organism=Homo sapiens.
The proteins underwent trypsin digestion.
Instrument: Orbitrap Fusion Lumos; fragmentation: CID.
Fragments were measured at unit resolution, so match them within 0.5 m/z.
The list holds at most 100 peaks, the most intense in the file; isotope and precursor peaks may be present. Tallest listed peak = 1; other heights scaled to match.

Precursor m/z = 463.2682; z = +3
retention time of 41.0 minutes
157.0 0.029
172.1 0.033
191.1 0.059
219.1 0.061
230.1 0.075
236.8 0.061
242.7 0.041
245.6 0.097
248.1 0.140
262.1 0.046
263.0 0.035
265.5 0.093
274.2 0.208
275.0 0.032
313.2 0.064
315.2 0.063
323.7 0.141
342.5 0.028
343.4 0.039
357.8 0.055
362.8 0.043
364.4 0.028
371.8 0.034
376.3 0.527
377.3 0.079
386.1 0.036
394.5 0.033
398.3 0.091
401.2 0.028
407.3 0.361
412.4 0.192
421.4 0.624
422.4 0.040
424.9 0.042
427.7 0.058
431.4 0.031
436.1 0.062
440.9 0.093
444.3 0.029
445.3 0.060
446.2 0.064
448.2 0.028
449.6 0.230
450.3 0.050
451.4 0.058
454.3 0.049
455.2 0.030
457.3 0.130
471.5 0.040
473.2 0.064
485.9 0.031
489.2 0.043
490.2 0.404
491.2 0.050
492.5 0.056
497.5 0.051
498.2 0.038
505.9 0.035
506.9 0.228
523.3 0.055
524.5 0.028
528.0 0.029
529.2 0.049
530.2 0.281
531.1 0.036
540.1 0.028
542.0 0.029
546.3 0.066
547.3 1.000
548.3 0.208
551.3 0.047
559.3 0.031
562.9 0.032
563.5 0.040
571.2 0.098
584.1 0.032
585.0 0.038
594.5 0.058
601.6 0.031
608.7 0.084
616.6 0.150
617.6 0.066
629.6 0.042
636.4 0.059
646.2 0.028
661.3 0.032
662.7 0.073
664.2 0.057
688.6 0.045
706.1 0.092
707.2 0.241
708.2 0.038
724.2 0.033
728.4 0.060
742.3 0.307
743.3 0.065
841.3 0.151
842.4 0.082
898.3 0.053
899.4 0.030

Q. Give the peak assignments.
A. y(1)+ +K[TMT6plex] (376.3), y(2)+ +N (490.2), y(2)++ (245.6), y(3)+ +G (547.3), y(3)++ (274.2), y(4)++ +V (323.7), b(7)+ (742.3), b(8)+ +V (841.3), b(8)++ (421.4), b(9)+ +G (898.3), b(9)++ (449.6), b(10)++ +N (506.9), y(3)-NH3+ (530.2), b(8)-H2O++ (412.4), b(9)-H2O++ (440.9), p-H2O+++ (457.3), y(1)+ iso1 (377.3), y(2)+ iso1 (491.2), y(3)-NH3+ iso1 (531.1), y(3)+ iso1 (548.3), b(7)+ iso1 (743.3), b(8)+ iso1 (842.4), b(9)+ iso1 (899.4)

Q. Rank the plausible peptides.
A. LGHSFSLVGNK[TMT6plex]
How sure: 99%

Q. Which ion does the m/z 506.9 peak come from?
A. You are looking at b(10)++ at m/z 506.9, which corresponds to the first 10 residues (LGHSFSLVGN), charge 2+.

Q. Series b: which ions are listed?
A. b7, b8, b9 and b10.

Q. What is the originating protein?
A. Host cell factor 1 (HCFC1, P51610), residues 138 to 148.

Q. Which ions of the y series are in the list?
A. y1, y2, y3 and y4.